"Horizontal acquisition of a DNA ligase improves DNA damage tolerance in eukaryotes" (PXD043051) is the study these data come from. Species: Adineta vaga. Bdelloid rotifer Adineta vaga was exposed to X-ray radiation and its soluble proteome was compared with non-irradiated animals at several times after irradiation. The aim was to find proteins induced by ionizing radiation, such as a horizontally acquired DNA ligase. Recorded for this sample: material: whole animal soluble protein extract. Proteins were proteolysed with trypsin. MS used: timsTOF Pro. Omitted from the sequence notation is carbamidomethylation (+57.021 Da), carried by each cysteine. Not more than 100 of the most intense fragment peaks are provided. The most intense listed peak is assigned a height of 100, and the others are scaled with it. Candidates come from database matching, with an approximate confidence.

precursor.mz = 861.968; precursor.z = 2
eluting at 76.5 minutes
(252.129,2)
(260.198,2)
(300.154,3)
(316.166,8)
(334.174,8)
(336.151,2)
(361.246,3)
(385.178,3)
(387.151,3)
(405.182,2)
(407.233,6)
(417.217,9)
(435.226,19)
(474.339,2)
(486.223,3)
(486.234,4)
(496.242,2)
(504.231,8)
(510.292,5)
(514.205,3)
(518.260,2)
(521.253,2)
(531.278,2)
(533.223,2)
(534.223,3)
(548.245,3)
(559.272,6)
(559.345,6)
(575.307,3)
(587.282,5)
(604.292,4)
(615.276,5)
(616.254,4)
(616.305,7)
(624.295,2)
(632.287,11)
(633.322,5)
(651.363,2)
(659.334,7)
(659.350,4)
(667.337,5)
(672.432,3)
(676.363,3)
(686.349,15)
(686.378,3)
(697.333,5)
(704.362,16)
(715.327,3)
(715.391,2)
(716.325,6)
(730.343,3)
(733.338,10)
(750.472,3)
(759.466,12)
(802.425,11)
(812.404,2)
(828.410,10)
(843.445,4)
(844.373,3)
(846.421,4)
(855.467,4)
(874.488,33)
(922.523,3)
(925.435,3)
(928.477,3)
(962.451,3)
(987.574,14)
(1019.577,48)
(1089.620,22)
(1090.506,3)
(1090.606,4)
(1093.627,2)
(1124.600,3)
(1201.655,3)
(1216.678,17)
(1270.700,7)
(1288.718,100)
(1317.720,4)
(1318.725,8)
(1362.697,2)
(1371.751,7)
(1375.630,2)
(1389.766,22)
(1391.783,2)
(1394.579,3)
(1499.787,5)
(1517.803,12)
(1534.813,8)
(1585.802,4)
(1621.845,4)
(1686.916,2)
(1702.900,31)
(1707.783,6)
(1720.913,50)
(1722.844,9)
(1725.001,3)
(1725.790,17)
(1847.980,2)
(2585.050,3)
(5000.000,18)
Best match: VSFTPTAPGDYLITIK
ID confidence: confident
Other possibilities: n/a
Chemical formula: C81H127N17O24 | Theoretical neutral mass: 1721.9240 Da | Cleavages seen: 8 of 15 | Residues the ladder does not order: V1-F3, P5-T6, G9-D10, Y11-I13, I15-K16
Fragment assignments: {"260.198": "y2", "300.154": "internal TPT", "316.166": "b3-H2O", "334.174": "b3", "361.246": "y3", "417.217": "b4-H2O", "435.226": "b4", "510.292": "y9++", "633.322": "b6", "676.363": "a7", "686.349": "b7-H2O", "686.378": "y13-H2O++", "704.362": "b7", "750.472": "y6", "922.523": "y8", "1019.577": "y9", "1090.606": "y10", "1270.700": "y12-H2O", "1288.718": "y12", "1362.697": "b13", "1371.751": "y13-H2O", "1389.766": "y13"}
Probably co-isolated: VSSETQTIDSLDALLK (2+), giving b5 504.231, y5 559.345, b6 632.287, y6 672.432, b7 733.338, y7 759.466, b8 846.421, y8 874.488, y9 987.574, y11 1216.678, y12 1317.720